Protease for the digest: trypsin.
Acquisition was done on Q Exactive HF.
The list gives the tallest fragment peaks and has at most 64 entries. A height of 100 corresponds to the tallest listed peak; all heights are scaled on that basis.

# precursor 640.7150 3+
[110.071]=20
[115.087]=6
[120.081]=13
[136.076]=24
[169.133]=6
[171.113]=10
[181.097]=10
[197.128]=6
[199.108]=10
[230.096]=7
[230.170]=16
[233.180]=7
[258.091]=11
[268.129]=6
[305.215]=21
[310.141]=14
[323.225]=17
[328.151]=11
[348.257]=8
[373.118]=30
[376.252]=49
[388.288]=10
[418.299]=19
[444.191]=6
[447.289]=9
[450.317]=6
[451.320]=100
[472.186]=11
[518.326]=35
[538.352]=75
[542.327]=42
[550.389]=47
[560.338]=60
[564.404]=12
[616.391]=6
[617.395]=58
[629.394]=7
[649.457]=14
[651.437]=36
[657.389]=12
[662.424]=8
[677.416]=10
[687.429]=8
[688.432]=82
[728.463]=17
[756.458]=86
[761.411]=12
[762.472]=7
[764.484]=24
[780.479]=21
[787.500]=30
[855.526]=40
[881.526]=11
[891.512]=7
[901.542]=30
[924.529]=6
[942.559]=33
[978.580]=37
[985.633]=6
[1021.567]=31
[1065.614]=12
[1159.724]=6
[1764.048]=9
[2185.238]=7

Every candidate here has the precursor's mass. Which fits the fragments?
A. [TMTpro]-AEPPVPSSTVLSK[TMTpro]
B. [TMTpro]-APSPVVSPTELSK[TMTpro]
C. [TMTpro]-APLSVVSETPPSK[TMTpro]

The answer is B, [TMTpro]-APSPVVSPTELSK[TMTpro].

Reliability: 0.99
Ion assignments: y1 at 451.32, y2 at 538.35, y3 at 651.44, y4 at 780.48, y5 at 881.53, y6 at 978.58, y7 at 1065.61, b1 at 376.25, b3 at 560.34, b4 at 657.39, b5 at 756.46, b6 at 855.53, b7 at 942.56, y4-H2O at 762.47, b3-H2O at 542.33, a1 at 348.26, a4 at 629.39, a5 at 728.46, int. PV-CO at 169.13, int. PT-CO at 171.11, int. PT-H2O at 181.10, int. PV at 197.13, int. PT at 199.11, int. PTE-H2O at 310.14, int. PTE at 328.15, tag ion at 305.22